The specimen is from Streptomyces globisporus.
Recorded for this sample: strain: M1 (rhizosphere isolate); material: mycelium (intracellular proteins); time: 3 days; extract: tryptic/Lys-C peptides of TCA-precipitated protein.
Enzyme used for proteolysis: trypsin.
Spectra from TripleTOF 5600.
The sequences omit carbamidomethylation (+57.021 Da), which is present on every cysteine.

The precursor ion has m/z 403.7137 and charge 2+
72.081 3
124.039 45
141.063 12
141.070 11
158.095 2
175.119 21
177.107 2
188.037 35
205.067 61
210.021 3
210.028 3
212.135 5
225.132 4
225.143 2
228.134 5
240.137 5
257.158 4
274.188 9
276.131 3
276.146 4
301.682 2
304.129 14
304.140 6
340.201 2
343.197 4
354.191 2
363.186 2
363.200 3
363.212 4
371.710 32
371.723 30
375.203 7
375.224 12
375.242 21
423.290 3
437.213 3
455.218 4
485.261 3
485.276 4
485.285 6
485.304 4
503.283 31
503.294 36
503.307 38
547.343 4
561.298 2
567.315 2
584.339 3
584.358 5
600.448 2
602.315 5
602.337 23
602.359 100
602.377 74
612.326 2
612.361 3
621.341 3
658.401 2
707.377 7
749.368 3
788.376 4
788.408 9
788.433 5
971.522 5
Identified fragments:
- 175.119: y1+ +R
- 274.188: y2+ +V
- 375.242: y3+ +T
- 503.294: y4+ +Q
- 602.359: y5+ +V
- 301.682: y5++
- 375.203: y6++ +M(ox)
- 205.067: b2+ +GM(ox)
- 304.129: b3+ +V
- 158.095: y1-NH3+
- 257.158: y2-NH3+
- 485.285: y4-H2O+
- 584.358: y5-H2O+
- 72.081: immonium V
Proposed peptide: GM(ox)VQTVR [0.99]
Modified residues: oxidation on M2 | Precursor error: +1.5 ppm | Explained intensity: 37% | Bonds covered: 6 of 6 | Organism: Streptomyces globisporus | Measured neutral mass: 805.413 Da | Stretches of unproven order: none